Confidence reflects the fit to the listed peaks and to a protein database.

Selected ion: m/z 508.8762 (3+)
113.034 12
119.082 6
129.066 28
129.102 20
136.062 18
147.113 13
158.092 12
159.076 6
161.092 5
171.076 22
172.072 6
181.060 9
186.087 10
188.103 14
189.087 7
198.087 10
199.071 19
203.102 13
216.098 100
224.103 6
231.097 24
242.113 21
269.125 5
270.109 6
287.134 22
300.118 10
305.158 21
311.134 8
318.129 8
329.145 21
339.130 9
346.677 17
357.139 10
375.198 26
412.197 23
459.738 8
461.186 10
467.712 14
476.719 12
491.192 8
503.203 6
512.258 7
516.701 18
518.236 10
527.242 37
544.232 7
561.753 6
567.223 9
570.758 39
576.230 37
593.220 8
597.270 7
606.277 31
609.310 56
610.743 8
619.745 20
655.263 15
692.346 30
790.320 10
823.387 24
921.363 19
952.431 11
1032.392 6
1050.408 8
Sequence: TNASTEMT(+79.97)PHGGNK
ID confidence: confident, 99%
Lower-ranked matches: nothing close
Molecular formula: C57H94N19O26PS
Theoretical neutral mass: 1523.6076 Da
Precursor error: -0.5 ppm
Cleavages seen: 10 of 13
Protein match: PhoP/Q and low Mg2+ inducible outer membrane protein H1 (oprH, G3XD11)
Protein positions: 167-180
Species: Pseudomonas aeruginosa
Neutral mass: 1523.607 Da
Residues the ladder does not order: T1-N2, G11-N13
Interpreted peaks: y1 at 147.113; y4 at 375.198; y4^2 at 188.103; y5 at 512.258; y6 at 609.310; y6^2 at 305.158; y7 at 790.320; y8 at 921.363; y8^2 at 461.186; y9 at 1050.408; y10^2 at 576.230; y11^2 at 619.745; y12^2 at 655.263; b2 at 216.098; b3 at 287.134; y1-H2O at 129.102; y7-H3PO4 at 692.346; y7-H3PO4^2 at 346.677; y8-H3PO4 at 823.387; y8-H3PO4^2 at 412.197; y9-H3PO4 at 952.431; y9-H2O at 1032.392; y9-H3PO4^2 at 476.719; y9-H2O^2 at 516.701; y10-H3PO4^2 at 527.242; y10-H2O^2 at 567.223; y11-H3PO4^2 at 570.758; y11-H2O^2 at 610.743; y12-H3PO4^2 at 606.277; b2-H2O at 198.087; b2-NH3 at 199.071; b3-H2O at 269.125; b3-NH3 at 270.109; b4-NH3 at 357.139; prec-NH3^3 at 503.203; int(NA-CO) at 158.092; int(AS) at 159.076; int(ST-CO) at 161.092; int(ST-H2O) at 171.076; int(GN) at 172.072; int(NA) at 186.087; int(ST) at 189.087; int(TE-CO) at 203.102; int(TE) at 231.097; int(STE-H2O) at 300.118; int(STE) at 318.129

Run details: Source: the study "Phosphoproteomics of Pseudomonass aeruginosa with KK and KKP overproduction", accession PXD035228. The specimen is from Pseudomonas aeruginosa PAO1. The sample: strain: PAO1; genotype: overexpression of pfkA-pfkB-pfpC (KKP) from pHERD20T; treatment: L-arabinose induction; medium: LB with ampicillin. Proteins were proteolysed with trypsin. Note that the data were acquired on Q Exactive HF with HCD fragmentation.